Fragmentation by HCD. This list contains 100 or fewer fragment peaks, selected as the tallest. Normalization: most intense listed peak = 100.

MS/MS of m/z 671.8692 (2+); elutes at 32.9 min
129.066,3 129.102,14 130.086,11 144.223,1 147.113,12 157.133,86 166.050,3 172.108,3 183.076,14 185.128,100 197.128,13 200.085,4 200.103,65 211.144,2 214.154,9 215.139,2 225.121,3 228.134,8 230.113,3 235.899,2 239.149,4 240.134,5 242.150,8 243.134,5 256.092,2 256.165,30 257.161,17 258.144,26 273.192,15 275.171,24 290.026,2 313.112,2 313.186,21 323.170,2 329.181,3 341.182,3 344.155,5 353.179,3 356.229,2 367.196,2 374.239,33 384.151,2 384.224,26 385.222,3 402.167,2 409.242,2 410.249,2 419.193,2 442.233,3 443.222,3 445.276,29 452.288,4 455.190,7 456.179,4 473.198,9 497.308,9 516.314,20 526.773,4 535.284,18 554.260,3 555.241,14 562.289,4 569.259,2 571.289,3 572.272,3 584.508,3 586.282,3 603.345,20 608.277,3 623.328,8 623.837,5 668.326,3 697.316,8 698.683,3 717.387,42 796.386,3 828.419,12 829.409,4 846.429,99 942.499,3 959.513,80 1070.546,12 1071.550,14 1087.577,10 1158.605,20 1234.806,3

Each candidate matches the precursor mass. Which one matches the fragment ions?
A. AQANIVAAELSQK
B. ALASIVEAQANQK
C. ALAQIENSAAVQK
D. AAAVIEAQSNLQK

Select C (ALAQIENSAAVQK). b and y ions matched in the spectrum: 3 for A, 6 for B, 15 for C and 4 for D.

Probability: 99%
Peak labels: y1 +K at 147.11, y2 +Q at 275.17, y3 +V at 374.24, y4 +A at 445.28, y5 +A at 516.31, y6 +S at 603.35, y7 +N at 717.39, y8 +E at 846.43, y9 +I at 959.51, y10 +Q at 1087.58, y11 +A at 1158.61, b2 +AL at 185.13, b3 +A at 256.17, b4 +Q at 384.22, b5 +I at 497.31, y1-18 at 129.10, y1-17 at 130.09, y2-18 at 257.16, y2-17 at 258.14, y3-18 at 356.23, y8-18 at 828.42, y8-17 at 829.41, y10-17 at 1070.55, y10-18^2 at 535.28, y11-17^2 at 571.29, b4-17 at 367.20, a2 at 157.13, AQ-28 internal at 172.11, AQ internal at 200.10, QI-28 internal at 214.15, IE-28 internal at 215.14, IE-18 internal at 225.12, VQ internal at 228.13, SAA internal at 230.11, QI internal at 242.15, IE internal at 243.13, LAQ internal at 313.19, SAAV internal at 329.18, NSAA internal at 344.16, y10-17 13C at 1071.55